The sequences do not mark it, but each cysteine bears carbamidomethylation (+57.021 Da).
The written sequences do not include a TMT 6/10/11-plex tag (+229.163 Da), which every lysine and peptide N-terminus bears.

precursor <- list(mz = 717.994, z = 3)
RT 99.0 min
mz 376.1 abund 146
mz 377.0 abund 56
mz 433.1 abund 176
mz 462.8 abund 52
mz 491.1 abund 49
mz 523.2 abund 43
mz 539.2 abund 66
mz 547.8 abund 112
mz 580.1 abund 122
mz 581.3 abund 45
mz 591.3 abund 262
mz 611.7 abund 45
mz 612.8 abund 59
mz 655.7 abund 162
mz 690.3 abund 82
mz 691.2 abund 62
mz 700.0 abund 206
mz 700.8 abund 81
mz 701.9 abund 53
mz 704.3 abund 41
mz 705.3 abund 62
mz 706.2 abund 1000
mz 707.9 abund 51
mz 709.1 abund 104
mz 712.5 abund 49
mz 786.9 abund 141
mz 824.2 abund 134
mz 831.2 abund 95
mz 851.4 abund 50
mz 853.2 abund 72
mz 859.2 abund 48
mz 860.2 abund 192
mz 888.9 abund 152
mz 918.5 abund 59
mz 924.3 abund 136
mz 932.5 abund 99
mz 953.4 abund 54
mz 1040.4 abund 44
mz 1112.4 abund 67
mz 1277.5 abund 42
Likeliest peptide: FPTDYASTSEDEFGSNR [very strong, 99%]
Formula: C90[13C]4H135N22[15N]O35
Monoisotopic mass: 2150.9595 Da
Bonds covered: 11 of 16
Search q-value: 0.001
Neutral mass: 2150.960 Da
Residues whose order the peaks leave open: F1-D4, S7-T8, N16-R17
Interpreted peaks: 376.1 is y3+, 433.1 is y4+, 547.8 is b8-H2O++, 580.1 is y5+, 581.3 is y5+ isotope, 591.3 is b9-H2O++, 655.7 is b10-H2O++, 690.3 is b4+, 709.1 is y6+, 786.9 is b12++, 824.2 is y7+, 831.2 is y15-NH3++ or y15-H2O++, 851.4 is b13-H2O++, 853.2 is b5+, 860.2 is b13++, 888.9 is b14++ or y16++, 924.3 is b6+, 932.5 is b15++, 953.4 is y8+, 1040.4 is y9+, 1112.4 is b8+

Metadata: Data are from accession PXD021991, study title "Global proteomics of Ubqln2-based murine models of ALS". Organisms in this study: Homo sapiens and Mus musculus. Conditions of this sample: material: hippocampus; tmt channels: Ubqln2 knockout and wild type littermates mixed; method: TMT10-plex SPS-MS3, Orbitrap Fusion; fraction: 12. Proteolytic enzyme: trypsin. How were the ions fragmented? By CID. Fragment tolerance: 0.5 m/z.